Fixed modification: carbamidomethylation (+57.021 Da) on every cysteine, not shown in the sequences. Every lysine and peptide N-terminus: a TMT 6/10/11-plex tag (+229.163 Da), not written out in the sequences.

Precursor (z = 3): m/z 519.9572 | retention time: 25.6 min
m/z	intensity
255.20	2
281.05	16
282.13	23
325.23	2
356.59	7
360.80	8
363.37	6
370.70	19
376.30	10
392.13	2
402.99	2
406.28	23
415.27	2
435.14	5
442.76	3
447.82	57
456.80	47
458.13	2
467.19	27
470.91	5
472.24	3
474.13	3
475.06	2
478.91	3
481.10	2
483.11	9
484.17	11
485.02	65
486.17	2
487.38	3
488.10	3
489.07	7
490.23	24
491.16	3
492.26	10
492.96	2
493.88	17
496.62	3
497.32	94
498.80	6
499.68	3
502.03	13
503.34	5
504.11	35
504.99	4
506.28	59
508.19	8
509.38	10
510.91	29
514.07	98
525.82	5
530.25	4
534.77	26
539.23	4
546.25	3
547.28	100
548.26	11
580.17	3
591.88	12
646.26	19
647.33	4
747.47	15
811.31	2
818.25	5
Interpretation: AAHACATVGNK
Estimated probability: 0.99
Elemental formula: C60[13C]8H114N18[15N]2O19S | Calculated monoisotopic mass: 1556.8499 Da | Precursor error: -0.1 ppm | Cleavages seen: 8 of 10 | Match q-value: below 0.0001 | Neutral mass: 1556.850 Da | Order taken from the database: A1-H3
Interpreted peaks: 547.28: y3+, 514.07: precursor-H2O+++, 497.32: b8-H2O++, 506.28: b8++, 447.82: b7-H2O++, 456.80: b7++, 534.77: b9++, 490.23: y2+, 406.28: b6++, 646.26: y4+, 370.70: b5++, 747.47: y5+, 591.88: b10++, 548.26: y3+ iso1, 376.30: y1+, 509.38: b3+, 530.25: y3-NH3+, 647.33: y4+ iso1, 472.24: y2-H2O+, 580.17: b4+, 811.31: b6+

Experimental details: This one is from Mus musculus. Digested with trypsin. Fragmented using CID. Expect fragment mass errors of up to 0.5 m/z.